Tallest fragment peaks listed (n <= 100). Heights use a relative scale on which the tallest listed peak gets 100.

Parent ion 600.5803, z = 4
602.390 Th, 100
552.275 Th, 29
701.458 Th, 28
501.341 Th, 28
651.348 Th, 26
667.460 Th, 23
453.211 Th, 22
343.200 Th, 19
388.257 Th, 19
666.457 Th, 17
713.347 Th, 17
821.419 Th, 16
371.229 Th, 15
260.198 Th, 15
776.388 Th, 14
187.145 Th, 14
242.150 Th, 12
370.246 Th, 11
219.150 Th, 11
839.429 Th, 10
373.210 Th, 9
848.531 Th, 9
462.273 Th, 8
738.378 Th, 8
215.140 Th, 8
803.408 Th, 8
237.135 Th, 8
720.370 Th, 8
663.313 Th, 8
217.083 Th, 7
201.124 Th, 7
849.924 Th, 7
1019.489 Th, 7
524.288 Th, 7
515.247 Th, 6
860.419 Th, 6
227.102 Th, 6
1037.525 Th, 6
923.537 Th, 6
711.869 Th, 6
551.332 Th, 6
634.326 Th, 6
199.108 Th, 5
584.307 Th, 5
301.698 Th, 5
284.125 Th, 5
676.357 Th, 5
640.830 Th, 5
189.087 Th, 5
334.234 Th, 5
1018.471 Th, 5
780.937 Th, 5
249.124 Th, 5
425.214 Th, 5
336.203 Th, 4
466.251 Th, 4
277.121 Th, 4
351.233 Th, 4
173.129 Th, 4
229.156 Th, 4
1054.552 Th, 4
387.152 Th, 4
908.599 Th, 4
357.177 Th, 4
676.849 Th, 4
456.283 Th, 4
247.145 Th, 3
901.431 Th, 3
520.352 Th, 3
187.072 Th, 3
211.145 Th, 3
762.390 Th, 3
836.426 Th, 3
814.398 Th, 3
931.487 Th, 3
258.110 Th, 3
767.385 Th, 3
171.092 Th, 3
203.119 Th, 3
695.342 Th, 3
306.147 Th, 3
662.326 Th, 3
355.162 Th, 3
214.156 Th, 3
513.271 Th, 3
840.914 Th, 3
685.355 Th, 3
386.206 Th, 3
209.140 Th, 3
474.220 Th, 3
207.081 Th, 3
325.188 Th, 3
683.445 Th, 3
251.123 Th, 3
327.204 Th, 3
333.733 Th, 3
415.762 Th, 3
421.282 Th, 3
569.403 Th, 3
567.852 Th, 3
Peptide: SEVHVVSTPTKDAAEFVTIQLK, 99%
Modified residues: none; Theoretical neutral mass: 2398.2744 Da; Backbone bonds with an ion: 15 of 21; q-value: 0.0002; Source protein: Vitellogenin (NEMVEDRAFT_v1g205229, A7S177); Residues: 1104-1125
Ions assigned: y2 (260.198), y3 (388.257), y4 (501.341), y5 (602.390), y5 2+ (301.698), y6 (701.458), y6 2+ (351.233), y7 (848.531), y14 2+ (780.937), b2 (217.083), b4 (453.211), b5 (552.275), b6 (651.348), b7 (738.378), b8 (839.429), b10 (1037.525), b12 2+ (640.830), b14 2+ (711.869), b15 2+ (776.388), b16 2+ (849.924), y3-H2O (370.246), y3-NH3 (371.229), y6-H2O (683.445), y7-H2O 2+ (415.762), b7-H2O (720.370), b8-H2O (821.419), b15-H2O 2+ (767.385), b16-H2O 2+ (840.914), a2 (189.087), a4 (425.214), a5 (524.288), internal-VT-CO (173.129), internal-DA (187.072), internal-TI-CO (187.145), internal-TP (199.108), internal-VT (201.124), internal-VH-CO (209.140), internal-IQ-CO (214.156), internal-TI (215.140), internal-FV-CO (219.150), internal-VH (237.135), internal-IQ (242.150), internal-FV (247.145), internal-EF-CO (249.124), internal-DAA (258.110), internal-EF (277.121), internal-TIQ-H2O (325.188), internal-PTK (327.204), internal-VHV (336.203), internal-TIQ (343.200), internal-KDAA (386.206), internal-DAAE (387.152), internal-TIQL (456.283), internal-PTKDA (513.271), internal-PTKDAA (584.307)

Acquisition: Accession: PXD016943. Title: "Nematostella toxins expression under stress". Sampled organism(s): Nematostella vectensis. The sample: material: whole polyps (3 females pooled); strain: North Carolina population; treatment: control (20 °C, normal conditions). Proteolysis: trypsin. The instrument in this experiment was Q Exactive; ions were fragmented by HCD.